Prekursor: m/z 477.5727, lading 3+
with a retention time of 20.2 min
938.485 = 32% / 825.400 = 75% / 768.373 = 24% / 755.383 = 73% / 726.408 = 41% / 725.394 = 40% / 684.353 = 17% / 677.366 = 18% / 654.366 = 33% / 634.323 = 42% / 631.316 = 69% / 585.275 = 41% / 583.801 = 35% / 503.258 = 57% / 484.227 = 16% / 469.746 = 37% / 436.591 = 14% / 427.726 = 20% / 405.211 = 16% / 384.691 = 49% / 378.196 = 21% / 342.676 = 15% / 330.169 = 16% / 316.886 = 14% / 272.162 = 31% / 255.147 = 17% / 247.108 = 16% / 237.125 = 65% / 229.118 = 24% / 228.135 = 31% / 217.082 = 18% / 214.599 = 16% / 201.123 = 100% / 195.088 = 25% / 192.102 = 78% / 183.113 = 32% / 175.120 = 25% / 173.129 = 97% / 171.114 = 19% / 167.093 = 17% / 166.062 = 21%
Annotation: y1 = 175.120; y5 = 503.258; y6 = 631.316; y7 = 768.373; y7²⁺ = 384.691; y8 = 825.400; y9 = 938.485; y9²⁺ = 469.746; y11²⁺ = 583.801; y12²⁺ = 634.323; y2-NH3 = 255.147; b2-H2O = 247.108; a2 = 237.125; int(TDI) = 330.169
Match: YTDILGHQGSSPR, confident
PTMs: none | Formula: C61H95N19O21 | Intensity explained: 39% | Bond coverage: 8 of 12

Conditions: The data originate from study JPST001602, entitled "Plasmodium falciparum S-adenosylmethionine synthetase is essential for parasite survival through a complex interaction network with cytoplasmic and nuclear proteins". Sample details: organism: Plasmodium falciparum; strain: NF54; extract: streptavidin pull-down of biotinylated proteins; method: nanoLC-MS/MS Orbitrap Exploris 480 DDA positive mode. The digestion used trypsin. Fragmented by HCD.